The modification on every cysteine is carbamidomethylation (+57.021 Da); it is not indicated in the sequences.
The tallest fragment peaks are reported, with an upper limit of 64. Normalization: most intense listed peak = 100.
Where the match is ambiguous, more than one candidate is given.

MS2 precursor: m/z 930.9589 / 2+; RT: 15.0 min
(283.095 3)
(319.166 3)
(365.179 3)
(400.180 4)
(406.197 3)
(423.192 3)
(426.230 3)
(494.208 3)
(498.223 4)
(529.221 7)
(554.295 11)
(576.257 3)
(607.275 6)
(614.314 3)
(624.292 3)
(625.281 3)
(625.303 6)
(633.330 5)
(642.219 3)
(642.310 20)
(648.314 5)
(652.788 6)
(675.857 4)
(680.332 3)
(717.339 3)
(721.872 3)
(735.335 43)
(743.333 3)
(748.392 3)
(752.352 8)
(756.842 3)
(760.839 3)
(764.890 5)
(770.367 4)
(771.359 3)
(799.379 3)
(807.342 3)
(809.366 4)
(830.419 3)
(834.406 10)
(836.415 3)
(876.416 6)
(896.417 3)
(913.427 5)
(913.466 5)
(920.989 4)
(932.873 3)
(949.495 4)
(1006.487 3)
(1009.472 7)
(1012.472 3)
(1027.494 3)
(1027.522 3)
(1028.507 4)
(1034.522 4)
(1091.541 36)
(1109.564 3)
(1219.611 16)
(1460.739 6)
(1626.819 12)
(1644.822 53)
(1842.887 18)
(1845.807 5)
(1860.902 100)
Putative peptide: ESPSQLQGSIVSQNSSGR
Confidence: 99%
Close rivals: nothing close
Molecular formula: C74H125N25O31
Calculated mass: 1859.8973 Da
Mass error: +3.2 ppm
Matched intensity: 70%
Bond coverage: 10 of 17
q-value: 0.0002
Residues whose order the peaks leave open: E1-S2, P3-S4, S9-I10, Q13-N14, S15-R18
Fragment annotation: internal SPSQ (400.180), y4 (406.197), internal PSQL (426.230), b5 (529.221), internal PSQLQ (554.295), a6 (614.314), b6-H2O (624.292), b6-NH3 (625.281), b6 (642.310), y6 (648.314), y14-H2O++ (721.872), y7 (735.335), b7-H2O (752.352), b7 (770.367), b8-H2O (809.366), y8 (834.406), b9-H2O (896.417), b10 (1027.494), y10 (1034.522), y11 (1091.541), y12 (1219.611), y14 (1460.739), y16-H2O (1626.819), y16 (1644.822), p (1860.902)

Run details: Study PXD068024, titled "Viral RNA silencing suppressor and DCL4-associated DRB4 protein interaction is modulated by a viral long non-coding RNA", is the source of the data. The material is from Nicotiana benthamiana. Recorded for this sample: material: leaf; treatment: TurboID-EYFP-p14 (bait); extract: streptavidin enrichment of biotinylated proteins; dose: 200 µM biotin; time: 40 h post-infiltration plus 6 h biotin; method: timsTOF Pro 2, DDA. Peptides were generated by digestion with trypsin.